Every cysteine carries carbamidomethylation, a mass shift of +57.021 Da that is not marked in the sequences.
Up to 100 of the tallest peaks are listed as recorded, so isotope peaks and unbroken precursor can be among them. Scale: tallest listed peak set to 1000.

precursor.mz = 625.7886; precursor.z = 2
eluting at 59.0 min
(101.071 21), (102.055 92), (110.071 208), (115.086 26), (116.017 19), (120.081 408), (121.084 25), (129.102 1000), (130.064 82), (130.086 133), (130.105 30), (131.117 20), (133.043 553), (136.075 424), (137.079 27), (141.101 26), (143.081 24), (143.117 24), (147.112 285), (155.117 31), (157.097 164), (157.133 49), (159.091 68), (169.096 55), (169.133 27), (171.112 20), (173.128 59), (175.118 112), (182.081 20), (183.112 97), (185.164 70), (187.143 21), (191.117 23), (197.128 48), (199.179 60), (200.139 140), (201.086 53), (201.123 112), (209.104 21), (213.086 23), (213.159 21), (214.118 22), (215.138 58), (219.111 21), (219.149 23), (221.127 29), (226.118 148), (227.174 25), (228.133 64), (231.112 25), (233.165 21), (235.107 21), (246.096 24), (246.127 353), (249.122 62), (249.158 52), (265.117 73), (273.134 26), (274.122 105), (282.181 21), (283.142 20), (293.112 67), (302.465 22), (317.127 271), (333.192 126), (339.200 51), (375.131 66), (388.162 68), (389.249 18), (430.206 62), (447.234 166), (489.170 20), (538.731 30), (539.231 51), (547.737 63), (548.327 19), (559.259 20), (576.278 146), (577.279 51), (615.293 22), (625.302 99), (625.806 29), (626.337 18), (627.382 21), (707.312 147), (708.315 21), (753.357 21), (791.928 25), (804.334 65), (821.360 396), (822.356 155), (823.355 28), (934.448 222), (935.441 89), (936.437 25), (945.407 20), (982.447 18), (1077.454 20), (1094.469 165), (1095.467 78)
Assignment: GVCLNMENWK [0.99]
Chemical formula: C53H83N15O16S2
Calculated mass: 1249.5584 Da
Precursor mass error: +3.4 ppm
Explained intensity: 61%
Backbone bonds with an ion: 8 of 9
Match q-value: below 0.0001
Source protein: Transcriptional coactivator p15 (PC4) C-terminal domain-containing protein (100115748, A0A7M7QT92)
Protein's organism: Nasonia vitripennis
Ion assignments: 129.102 a2 | 133.043 imm(C(cam)) | 821.360 y6 | 246.127 int(CL-CO) | 147.112 y1 | 317.127 b3 | 934.448 y7 | 447.234 y3 | 1094.469 y8 | 157.097 b2 | 822.356 y6 M+1 | 707.312 y5 | 576.278 y4 | 200.139 int(LN-CO) | 130.086 y1-NH3 | 333.192 y2 | 274.122 int(CL) | 102.055 imm(E) | 1095.467 y8 M+1 | 159.091 imm(W) | 388.162 int(CLN) | 375.131 int(NME) | 804.334 b7 | 228.133 int(LN) | 547.737 y8 2+ | 430.206 b4 | 539.231 y8-NH3 2+ | 577.279 y4 M+1 | 538.731 y8-H2O 2+ | 130.105 a2 M+1 | 823.355 y6 M+2 | 708.315 y5 M+1 | 1077.454 y8-NH3 | 559.259 y4-NH3

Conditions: The sample comes from Nasonia vitripennis. Digestion was done with trypsin. The instrument in this experiment was Q Exactive HF.